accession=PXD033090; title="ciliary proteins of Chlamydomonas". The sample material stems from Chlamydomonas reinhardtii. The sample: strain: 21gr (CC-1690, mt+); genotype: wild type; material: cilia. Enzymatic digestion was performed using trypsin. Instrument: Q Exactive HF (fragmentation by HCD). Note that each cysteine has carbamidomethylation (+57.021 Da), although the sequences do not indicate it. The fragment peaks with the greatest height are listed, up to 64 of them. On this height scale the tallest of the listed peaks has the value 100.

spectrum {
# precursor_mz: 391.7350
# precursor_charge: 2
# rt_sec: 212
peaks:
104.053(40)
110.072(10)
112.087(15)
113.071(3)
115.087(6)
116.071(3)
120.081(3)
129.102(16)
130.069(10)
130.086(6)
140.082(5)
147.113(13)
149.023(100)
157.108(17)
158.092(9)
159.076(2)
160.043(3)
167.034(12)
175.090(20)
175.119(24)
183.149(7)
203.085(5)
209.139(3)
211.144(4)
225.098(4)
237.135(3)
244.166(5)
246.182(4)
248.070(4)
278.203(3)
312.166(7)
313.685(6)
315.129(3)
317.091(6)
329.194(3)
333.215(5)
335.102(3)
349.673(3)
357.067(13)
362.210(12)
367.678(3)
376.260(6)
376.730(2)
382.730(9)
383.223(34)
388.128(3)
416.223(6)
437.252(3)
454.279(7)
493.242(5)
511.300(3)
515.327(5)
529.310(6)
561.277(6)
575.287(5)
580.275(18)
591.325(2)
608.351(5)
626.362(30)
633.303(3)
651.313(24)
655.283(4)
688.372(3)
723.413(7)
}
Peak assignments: 175.119: y1+ +R | 329.194: y3+ +PG | 416.223: y4+ +S | 529.310: y5+ +L | 626.362: y6+ +P | 313.685: y6++ | 454.279: b4+ | 608.351: b6+ +PG | 157.108: y1-H2O+ | 158.092: y1-NH3+ | 312.166: y3-NH3+ | 511.300: y5-H2O+ | 237.135: b2-NH3+ | 437.252: b4-NH3+ | 591.325: b6-NH3+ | 382.730: precursor-H2O++ | 383.223: precursor-NH3++ | 112.087: immonium R-NH3
Peptide: RPLSPGR
Assignment confidence: near certain
Modified residues: none
Elemental formula: C33H59N13O9
Calculated mass: 781.4559 Da
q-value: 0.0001
Neutral mass: 781.455 Da
Order not shown by the fragments: P5-G6
Probable co-eluting peptide: MASCSVK, 2+, precursor 391.68. Ions: 147.113: y1+ | 203.085: b2+ | 246.182: y2+ | 333.215: y3+ | 493.242: y4+ | 580.275: y5+ | 651.313: y6+